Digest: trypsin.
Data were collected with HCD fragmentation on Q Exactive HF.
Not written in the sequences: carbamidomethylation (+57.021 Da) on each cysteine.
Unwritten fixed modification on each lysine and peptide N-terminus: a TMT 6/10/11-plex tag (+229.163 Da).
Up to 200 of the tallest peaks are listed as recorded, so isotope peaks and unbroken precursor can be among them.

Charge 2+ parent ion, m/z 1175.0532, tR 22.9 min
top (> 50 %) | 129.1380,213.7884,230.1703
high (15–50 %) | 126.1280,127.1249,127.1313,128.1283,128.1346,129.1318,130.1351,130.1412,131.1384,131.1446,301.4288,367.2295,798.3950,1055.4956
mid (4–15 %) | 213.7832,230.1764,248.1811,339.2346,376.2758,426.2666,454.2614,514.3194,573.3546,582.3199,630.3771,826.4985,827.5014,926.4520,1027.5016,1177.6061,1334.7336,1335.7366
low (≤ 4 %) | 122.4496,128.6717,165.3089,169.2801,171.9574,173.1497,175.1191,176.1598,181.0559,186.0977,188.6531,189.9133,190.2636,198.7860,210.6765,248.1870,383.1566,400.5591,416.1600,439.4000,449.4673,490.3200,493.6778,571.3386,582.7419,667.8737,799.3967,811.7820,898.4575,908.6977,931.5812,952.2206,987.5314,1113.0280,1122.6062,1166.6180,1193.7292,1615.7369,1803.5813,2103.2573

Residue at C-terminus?
Lysine, K.

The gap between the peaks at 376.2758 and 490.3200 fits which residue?
The residue matching the gap of 114.0442 is asparagine (N), residue mass 114.0429.

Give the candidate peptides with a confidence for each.
* HSQTDQEPM(+15.99)CPVGM(+15.99)NK (secure, 99%)

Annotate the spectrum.
126.1280: reporter, 127.1249: reporter, 127.1313: reporter, 128.1283: reporter, 128.1346: reporter, 129.1318: reporter, 129.1380: reporter, 130.1351: reporter, 130.1412: reporter, 131.1384: reporter, 131.1446: reporter, 230.1703: intact tag, 339.2346: a1, 367.2295: b1, 376.2758: y1, 426.2666: a2, 454.2614: b2, 490.3200: y2, 573.3546: y3-CH4SO, 582.3199: b3, 630.3771: y4-CH4SO, 798.3950: b5, 799.3967: b5 iso1, 826.4985: y6-CH4SO, 827.5014: y6-CH4SO iso1, 898.4575: a6, 926.4520: b6, 1027.5016: a7, 1055.4956: b7

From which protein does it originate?
Collagen alpha-2(IV) chain (Col4a2, P08122), residues 1490 to 1505.

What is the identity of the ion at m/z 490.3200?
m/z 490.3200 = y2; the last 2 residues (NK), charge 1+.

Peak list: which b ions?
b1, b2, b3, b5, b6 and b7.

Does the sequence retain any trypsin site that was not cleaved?
No, none.